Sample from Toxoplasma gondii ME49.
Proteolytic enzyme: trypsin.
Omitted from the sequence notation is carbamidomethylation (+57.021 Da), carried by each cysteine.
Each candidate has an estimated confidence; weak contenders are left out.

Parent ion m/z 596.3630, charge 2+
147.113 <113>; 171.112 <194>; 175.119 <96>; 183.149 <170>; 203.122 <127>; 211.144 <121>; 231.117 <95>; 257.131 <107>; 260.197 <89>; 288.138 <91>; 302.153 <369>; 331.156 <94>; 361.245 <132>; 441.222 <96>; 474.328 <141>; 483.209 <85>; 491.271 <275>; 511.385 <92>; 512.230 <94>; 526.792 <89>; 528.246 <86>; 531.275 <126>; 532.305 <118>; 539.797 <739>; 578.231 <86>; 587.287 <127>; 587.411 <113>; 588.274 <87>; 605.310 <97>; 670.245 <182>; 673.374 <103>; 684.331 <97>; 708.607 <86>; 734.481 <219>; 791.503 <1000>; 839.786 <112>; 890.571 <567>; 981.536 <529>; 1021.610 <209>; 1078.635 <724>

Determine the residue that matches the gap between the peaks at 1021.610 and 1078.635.
The observed gap, 57.025, agrees with the residue mass of glycine (G), 57.021.

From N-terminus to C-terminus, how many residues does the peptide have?
11 residues in total.

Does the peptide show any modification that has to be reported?
No, nothing to report.

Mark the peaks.
147.113,y1
260.197,y2
361.245,y3
474.328,y4
587.411,y5
734.481,y6
791.503,y7
890.571,y8
1021.610,y9
1078.635,y10
171.112,b2
302.153,b3
605.310,b6
203.122,internal MV-CO
231.117,internal MV
288.138,internal GMV

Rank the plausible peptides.
IGMVGFLITLK, secure, 99%